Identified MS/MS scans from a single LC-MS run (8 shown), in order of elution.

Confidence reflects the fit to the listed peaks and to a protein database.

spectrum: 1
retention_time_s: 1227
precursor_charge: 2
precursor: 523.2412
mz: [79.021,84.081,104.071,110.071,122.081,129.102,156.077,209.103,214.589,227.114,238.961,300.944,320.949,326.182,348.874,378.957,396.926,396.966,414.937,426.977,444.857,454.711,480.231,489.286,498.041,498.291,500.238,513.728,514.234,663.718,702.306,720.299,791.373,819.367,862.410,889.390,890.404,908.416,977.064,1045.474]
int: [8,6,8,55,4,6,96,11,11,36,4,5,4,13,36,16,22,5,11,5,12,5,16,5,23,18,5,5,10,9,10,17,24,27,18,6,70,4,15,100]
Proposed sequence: HARDHCVAH
Probability correct: 99%
Competing matches: none
Fragment matches: imm(H) = 110.071, y1 = 156.077, b2 = 209.103, y2 = 227.114, y3 = 326.182, y8^2+ = 454.711, b4 = 480.231, precursor-H2O^2+ = 514.234, b6 = 720.299, a7 = 791.373, b7 = 819.367, a8 = 862.410, b8 = 890.404, y8 = 908.416, precursor = 1045.474

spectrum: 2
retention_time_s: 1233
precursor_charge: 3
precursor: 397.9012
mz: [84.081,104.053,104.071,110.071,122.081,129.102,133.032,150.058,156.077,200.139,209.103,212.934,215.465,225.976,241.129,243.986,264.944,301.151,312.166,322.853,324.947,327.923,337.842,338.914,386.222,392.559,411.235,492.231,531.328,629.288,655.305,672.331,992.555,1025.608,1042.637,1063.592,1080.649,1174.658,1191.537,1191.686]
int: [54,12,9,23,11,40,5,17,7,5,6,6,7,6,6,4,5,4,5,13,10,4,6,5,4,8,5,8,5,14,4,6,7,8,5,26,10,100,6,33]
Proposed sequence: KAKQASKKTAM
Probability correct: 90%
Competing matches: none
Fragment matches: imm(K-NH3) = 84.081, imm(M) = 104.053, y1 = 150.058, b2 = 200.139, y9 = 992.555, b10-NH3 = 1025.608, b10 = 1042.637, y10 = 1063.592, precursor = 1191.686

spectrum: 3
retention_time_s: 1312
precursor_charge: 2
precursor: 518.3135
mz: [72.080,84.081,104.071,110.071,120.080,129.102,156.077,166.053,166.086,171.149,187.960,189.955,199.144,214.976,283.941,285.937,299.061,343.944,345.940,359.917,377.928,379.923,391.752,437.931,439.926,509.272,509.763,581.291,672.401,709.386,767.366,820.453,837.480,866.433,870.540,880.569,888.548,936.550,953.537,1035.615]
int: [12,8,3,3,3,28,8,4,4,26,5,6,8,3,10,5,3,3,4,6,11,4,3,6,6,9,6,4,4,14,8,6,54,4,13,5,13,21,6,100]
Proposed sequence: VVKKKTGEF
Probability correct: 99%
Competing matches: none
Fragment matches: imm(V) = 72.080, imm(K-NH3) = 84.081, imm(F) = 120.080, y1 = 166.086, a2 = 171.149, b2 = 199.144, y5 = 581.291, y6 = 709.386, y7-NH3 = 820.453, y7 = 837.480, b8 = 870.540, y8 = 936.550, precursor = 1035.615

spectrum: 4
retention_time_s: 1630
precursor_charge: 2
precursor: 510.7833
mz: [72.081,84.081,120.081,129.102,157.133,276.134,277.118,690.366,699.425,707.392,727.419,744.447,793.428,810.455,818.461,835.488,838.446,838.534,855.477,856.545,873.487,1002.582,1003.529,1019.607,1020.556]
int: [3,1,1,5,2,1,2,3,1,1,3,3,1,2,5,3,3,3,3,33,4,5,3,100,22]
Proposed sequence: VSRKQGAQF
Probability correct: 90%
Competing matches: none
Fragment matches: imm(V) = 72.081, imm(K-NH3) = 84.081, imm(F) = 120.081, y2-H2O = 276.134, y2-NH3 = 277.118, a7 = 699.425, b7 = 727.419, b8-NH3 = 838.446, b8 = 855.477, precursor = 1020.556

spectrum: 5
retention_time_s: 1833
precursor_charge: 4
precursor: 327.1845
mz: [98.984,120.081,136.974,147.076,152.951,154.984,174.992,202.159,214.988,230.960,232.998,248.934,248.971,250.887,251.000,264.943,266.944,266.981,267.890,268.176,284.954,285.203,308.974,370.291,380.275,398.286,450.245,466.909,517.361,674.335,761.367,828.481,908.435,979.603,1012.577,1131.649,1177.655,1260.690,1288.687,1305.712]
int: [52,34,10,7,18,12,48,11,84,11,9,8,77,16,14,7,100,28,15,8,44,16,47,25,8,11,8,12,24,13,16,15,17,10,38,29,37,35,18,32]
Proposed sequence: RKLFSSHRFQ
Probability correct: 99%
Competing matches: none
Fragment matches: imm(F) = 120.081, y1 = 147.076, b2-NH3 = 268.176, b2 = 285.203, a3 = 370.291, b3-H2O = 380.275, b3 = 398.286, y3 = 450.245, y5 = 674.335, y6 = 761.367, y7 = 908.435, b8 = 1012.577, precursor = 1305.712

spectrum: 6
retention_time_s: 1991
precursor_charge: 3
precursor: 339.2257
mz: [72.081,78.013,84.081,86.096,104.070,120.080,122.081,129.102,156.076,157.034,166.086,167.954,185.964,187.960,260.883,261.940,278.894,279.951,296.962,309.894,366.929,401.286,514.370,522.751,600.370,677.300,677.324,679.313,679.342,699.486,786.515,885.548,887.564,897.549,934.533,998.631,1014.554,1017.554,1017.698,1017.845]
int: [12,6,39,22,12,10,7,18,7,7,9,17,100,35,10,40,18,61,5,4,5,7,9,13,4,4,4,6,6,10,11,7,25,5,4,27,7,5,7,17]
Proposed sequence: KTSGKIRLL
Probability correct: 90%
Competing matches: none
Fragment matches: imm(K-NH3) = 84.081, imm(L/I) = 86.096, y3 = 401.286, y4 = 514.370, y6 = 699.486, y7 = 786.515, y8 = 887.564

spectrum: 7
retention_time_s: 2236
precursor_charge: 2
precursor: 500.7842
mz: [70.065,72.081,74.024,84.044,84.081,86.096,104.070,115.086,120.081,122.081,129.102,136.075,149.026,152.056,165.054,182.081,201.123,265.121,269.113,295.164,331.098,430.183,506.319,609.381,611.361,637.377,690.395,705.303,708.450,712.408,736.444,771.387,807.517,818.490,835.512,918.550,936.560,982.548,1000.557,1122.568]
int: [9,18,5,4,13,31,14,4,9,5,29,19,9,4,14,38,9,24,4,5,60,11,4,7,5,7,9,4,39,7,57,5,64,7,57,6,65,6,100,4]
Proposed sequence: [Gln->pyro-Glu]-QAKGRIVVM[Oxidation]
Probability correct: 99%
Competing matches: none
Fragment matches: imm(V) = 72.081, a1 = 84.044, imm(K-NH3) = 84.081, imm(L/I) = 86.096, y2-CH4SO = 201.123, y2 = 265.121, a6 = 609.381, b6 = 637.377, y6 = 690.395, a7 = 708.450, b7 = 736.444, a8 = 807.517, y7 = 818.490, b8 = 835.512, precursor = 1000.557

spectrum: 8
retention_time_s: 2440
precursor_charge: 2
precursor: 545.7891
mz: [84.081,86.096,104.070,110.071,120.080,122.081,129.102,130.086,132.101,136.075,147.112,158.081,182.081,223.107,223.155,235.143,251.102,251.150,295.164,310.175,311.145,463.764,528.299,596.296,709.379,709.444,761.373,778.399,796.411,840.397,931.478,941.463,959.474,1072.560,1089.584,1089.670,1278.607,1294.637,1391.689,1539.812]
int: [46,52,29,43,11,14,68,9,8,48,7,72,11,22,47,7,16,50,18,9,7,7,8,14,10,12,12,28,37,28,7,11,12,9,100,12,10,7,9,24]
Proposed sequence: KAMQHISYL
Probability correct: 99%
Competing matches: none
Fragment matches: imm(K-NH3) = 84.081, imm(L/I) = 86.096, imm(H) = 110.071, y1 = 132.101, imm(Y) = 136.075, y2 = 295.164, b5 = 596.296, b6 = 709.379, b7-H2O = 778.399, b7 = 796.411, a8 = 931.478, b8-H2O = 941.463, b8 = 959.474

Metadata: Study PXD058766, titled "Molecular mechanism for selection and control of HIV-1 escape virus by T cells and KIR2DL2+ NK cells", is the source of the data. Organisms in this study: Homo sapiens and Human immunodeficiency virus 1. Conditions of this sample: strain: CD4.221-C*12:02; material: B lymphoblastoid cells; treatment: HIV-1 NL4-3 infection; genotype: virus wild type; time: 3 days post infection; extract: HLA class I peptides (W6/32 immunoprecipitation); fraction: even fraction pool. Which protease was used? None; the peptides were measured undigested. Source instrument: Q Exactive HF.